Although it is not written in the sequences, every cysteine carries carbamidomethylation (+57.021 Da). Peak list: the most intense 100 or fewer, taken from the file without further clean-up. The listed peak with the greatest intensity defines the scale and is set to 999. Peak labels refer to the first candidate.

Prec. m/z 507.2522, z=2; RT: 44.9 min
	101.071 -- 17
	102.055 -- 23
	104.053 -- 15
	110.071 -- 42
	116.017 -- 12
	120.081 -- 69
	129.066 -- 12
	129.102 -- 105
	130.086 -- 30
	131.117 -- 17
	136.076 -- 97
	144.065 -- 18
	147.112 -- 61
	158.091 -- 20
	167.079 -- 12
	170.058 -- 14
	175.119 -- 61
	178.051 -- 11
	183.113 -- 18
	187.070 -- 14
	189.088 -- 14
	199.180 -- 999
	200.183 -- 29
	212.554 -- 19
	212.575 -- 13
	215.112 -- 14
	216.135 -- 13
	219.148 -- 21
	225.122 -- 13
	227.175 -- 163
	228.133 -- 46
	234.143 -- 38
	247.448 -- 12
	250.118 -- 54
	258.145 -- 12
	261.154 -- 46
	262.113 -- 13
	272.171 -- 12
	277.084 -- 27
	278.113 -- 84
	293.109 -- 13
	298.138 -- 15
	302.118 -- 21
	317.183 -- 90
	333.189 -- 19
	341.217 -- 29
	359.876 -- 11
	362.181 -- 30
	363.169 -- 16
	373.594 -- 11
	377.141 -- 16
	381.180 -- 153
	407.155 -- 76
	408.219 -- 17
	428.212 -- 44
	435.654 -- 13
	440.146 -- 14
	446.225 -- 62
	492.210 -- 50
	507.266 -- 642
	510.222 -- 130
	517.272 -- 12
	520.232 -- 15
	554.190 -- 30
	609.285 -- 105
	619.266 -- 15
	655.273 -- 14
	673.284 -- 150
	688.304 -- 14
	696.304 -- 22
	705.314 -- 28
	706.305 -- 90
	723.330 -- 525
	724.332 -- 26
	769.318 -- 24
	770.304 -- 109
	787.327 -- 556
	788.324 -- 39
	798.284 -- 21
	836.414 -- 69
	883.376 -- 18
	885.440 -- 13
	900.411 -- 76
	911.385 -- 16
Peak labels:
| m/z | ion |
|---|---|
| 147.112 | y_1 |
| 234.143 | y_2 |
| 381.180 | y_3 |
| 510.222 | y_4 |
| 673.284 | y_5 |
| 787.327 | y_6 |
| 900.411 | y_7 |
| 227.175 | b_2 |
| 341.217 | b_3 |
| 129.102 | y_1-H2O |
| 130.086 | y_1-NH3 |
| 216.135 | y_2-H2O |
| 317.183 | y_3-CH4SO |
| 363.169 | y_3-H2O |
| 446.225 | y_4-CH4SO |
| 492.210 | y_4-H2O |
| 609.285 | y_5-CH4SO |
| 655.273 | y_5-H2O |
| 723.330 | y_6-CH4SO |
| 769.318 | y_6-H2O |
| 770.304 | y_6-NH3 |
| 836.414 | y_7-CH4SO |
| 883.376 | y_7-NH3 |
| 199.180 | a_2 |
| 228.133 | internal-IN |
| 250.118 | internal-NY-CO |
| 277.084 | internal-EM(ox) |
| 278.113 | internal-NY |
| 407.155 | internal-NYE |
| 440.146 | internal-YEM(ox) |
| 554.190 | internal-NYEM(ox) |
| 102.055 | immonium E |
| 104.053 | immonium M |
| 136.076 | immonium Y |
| 200.183 | a_2+i |
| 724.332 | y_6-CH4SO+i |
| 788.324 | y_6+i |
ID: LINYEM(ox)SK - very high, 99%
Molecular formula: C44H72N10O15S | Bonds covered: 7 of 7 | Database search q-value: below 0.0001 | From protein: Mitochondrial pyruvate carrier 1 (Mpc1, P63030) | Protein positions: 98-105 | Precursor neutral mass: 1012.490 Da

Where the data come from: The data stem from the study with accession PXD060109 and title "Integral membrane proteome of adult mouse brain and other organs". The sample comes from Mus musculus. The sample: genotype: wild type; material: kidney; extract: integral membrane fraction (carbonate-extracted); time: adult. Proteins were subjected to digestion with trypsin.